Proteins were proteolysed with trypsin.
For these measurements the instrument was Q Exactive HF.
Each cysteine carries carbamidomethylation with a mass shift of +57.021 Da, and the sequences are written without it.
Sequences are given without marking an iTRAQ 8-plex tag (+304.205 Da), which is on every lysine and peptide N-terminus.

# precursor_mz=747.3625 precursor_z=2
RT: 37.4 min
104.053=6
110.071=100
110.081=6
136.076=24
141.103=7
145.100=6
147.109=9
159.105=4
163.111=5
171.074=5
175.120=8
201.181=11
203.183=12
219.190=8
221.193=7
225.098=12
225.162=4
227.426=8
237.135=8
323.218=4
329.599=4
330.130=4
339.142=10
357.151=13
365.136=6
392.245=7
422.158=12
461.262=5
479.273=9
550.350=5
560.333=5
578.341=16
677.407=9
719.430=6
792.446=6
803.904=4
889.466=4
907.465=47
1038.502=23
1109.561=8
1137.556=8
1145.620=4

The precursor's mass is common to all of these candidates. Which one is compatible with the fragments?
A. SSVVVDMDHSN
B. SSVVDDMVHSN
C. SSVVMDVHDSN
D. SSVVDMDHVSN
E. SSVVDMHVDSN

B, that is, SSVVDDMVHSN. A count of matched b and y ions gives 6 for A, 9 for B, 4 for C, 6 for D and 5 for E.

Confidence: confident
Peak labels: 357.151: y3, 392.245: b1, 479.273: b2, 578.341: b3, 677.407: b4, 792.446: b5, 907.465: b6, 1038.502: b7, 1137.556: b8, 339.142: y3-H2O, 461.262: b2-H2O, 560.333: b3-H2O, 889.466: b6-H2O, 550.350: a3, 225.098: internal HS, 237.135: internal VH, 330.130: internal VDD, 104.053: imm. M, 110.071: imm. H